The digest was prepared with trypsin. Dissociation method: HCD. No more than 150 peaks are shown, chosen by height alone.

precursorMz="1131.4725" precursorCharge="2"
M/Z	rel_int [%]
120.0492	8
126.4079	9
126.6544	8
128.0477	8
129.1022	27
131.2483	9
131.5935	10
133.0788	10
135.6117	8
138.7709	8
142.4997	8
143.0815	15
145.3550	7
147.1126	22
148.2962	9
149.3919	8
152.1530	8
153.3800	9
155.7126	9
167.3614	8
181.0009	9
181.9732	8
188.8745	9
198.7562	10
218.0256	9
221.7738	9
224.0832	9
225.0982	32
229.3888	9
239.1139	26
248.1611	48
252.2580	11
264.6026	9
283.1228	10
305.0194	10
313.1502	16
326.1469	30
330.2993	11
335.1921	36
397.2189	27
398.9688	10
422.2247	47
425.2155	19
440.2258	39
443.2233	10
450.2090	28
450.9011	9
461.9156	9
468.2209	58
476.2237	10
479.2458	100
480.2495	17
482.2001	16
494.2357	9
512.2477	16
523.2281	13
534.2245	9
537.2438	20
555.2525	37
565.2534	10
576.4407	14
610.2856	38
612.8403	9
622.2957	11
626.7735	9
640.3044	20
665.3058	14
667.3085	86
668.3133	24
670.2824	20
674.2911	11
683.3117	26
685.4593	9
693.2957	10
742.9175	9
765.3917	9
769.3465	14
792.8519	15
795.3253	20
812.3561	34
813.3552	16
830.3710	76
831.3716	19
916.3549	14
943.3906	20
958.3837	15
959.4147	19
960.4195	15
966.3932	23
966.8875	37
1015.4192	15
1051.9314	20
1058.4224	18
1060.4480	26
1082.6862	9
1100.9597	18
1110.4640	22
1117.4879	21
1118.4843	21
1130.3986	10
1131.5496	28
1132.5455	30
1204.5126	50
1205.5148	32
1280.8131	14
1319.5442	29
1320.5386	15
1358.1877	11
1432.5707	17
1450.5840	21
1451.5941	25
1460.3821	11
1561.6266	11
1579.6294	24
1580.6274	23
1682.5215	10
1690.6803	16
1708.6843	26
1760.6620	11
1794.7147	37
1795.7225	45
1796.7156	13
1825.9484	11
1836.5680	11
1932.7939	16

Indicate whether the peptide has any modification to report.
Yes, namely carbamylation on the N-terminus.

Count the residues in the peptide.
A total of 21 residues.

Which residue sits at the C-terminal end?
Lysine, i.e. K.

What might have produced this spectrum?
1. (+43.01)-VSTHSQEMDSGTEYGMGSSTK | firm

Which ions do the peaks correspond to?
  147.1126 y1
  248.1611 y2
  335.1921 y3
  422.2247 y4
  479.2458 y5
  610.2856 y6
  667.3085 y7
  830.3710 y8
  959.4147 y9
  1117.4879 y11
  1204.5126 y12
  1319.5442 y13
  1450.5840 y14
  1579.6294 y15
  1794.7147 y17
  966.3932 y18^2
  143.0815 b1
  468.2209 b4
  555.2525 b5
  683.3117 b6
  812.3561 b7
  943.3906 b8
  1058.4224 b9
  1432.5707 b13
  129.1022 y1-H2O
  1561.6266 y15-H2O
  313.1502 b3-H2O
  450.2090 b4-H2O
  537.2438 b5-H2O
  665.3058 b6-H2O
  795.3253 b7-NH3
  440.2258 a4
  225.0982 internal HS
  239.1139 internal TH
  326.1469 internal STH
  482.2001 internal HSQE
  480.2495 y5 isotope
  668.3133 y7 isotope
  813.3552 b7 isotope
  831.3716 y8 isotope
  960.4195 y9 isotope
  966.8875 y18^2 isotope
  1118.4843 y11 isotope
  1205.5148 y12 isotope
  1320.5386 y13 isotope
  1451.5941 y14 isotope
  1580.6274 y15 isotope
  1795.7225 y17 isotope
  1796.7156 y17 2nd isotope

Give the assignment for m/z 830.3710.
The peak at m/z 830.3710 is assigned to y8, which represents the last 8 residues (YGMGSSTK), charge 1+.